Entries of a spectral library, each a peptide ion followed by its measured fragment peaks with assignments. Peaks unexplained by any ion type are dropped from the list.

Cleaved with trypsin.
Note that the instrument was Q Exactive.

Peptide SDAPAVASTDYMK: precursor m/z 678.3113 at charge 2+
129.103 14 y1-H2O
130.086 9 y1-NH3
136.076 17 imm Y
141.102 46 AP-CO internal
143.119 7 AV-CO internal
147.113 17 y1
169.097 100 AP internal
171.113 7 AV internal
175.072 18 a2
203.067 70 b2
240.135 18 APA internal
258.145 11 VAS internal
268.166 42 PAV internal
274.104 23 b3
278.154 18 y2
304.115 5 STD internal
329.181 7 AVAS internal
339.204 15 APAV internal
371.156 12 b4
375.153 6 ASTD internal
380.146 4 TDY internal
424.180 7 b5-H2O
441.216 23 y3
442.191 13 b5
467.178 5 STDY internal
541.764 34 y10++
556.245 10 y4
657.292 12 y5
744.324 38 y6
797.349 4 y7-H2O
815.361 86 y7
914.429 60 y8
985.468 48 y9
1082.518 37 y10
Estimated confidence: 99%

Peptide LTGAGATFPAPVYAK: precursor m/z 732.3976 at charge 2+
120.081 36 imm F
129.103 54 y1-H2O
130.087 12 y1-NH3
136.076 50 imm Y
147.113 29 y1
187.144 35 a2
197.129 29 b2-H2O
215.139 32 b2
230.114 16 TGA internal
244.166 18 a3
254.150 37 b3-H2O
268.166 16 APV internal
272.160 16 b3
365.221 13 PAPV internal
377.183 15 GATF internal
381.213 21 y3
577.336 61 y5
745.426 100 y7
892.497 34 y8
993.543 32 y9
1121.599 25 y11
1249.663 15 y13
1250.673 20 y13 iso1
Estimated confidence: 99%

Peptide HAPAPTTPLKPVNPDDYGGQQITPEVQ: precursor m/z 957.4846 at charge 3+
101.071 15 imm Q
110.072 23 imm H
130.050 18 y1-NH3
136.075 15 imm Y
147.077 42 y1
169.097 11 AP internal
171.113 11 PT-CO internal
181.110 17 a2
197.129 5 PV internal
199.108 34 PT internal
209.104 61 b2
215.139 5 IT internal
227.103 91 PE internal
228.133 8 y2-H2O
229.118 5 y2-NH3
246.145 58 y2
311.172 5 PVN internal
326.171 47 PEV internal
328.150 32 TPE internal
357.176 12 y3-H2O
377.194 16 b4
427.219 13 TPEV internal
441.235 15 ITPE internal
472.240 100 y4
573.290 24 y5
676.344 15 b7
826.429 13 b16++
886.477 11 b9
1014.561 14 b10
1029.008 15 b20++
1093.045 24 b21++
1149.572 10 b22++
1191.590 14 b23-NH3++
1200.099 5 b23++
1324.735 11 b13
Estimated confidence: 99%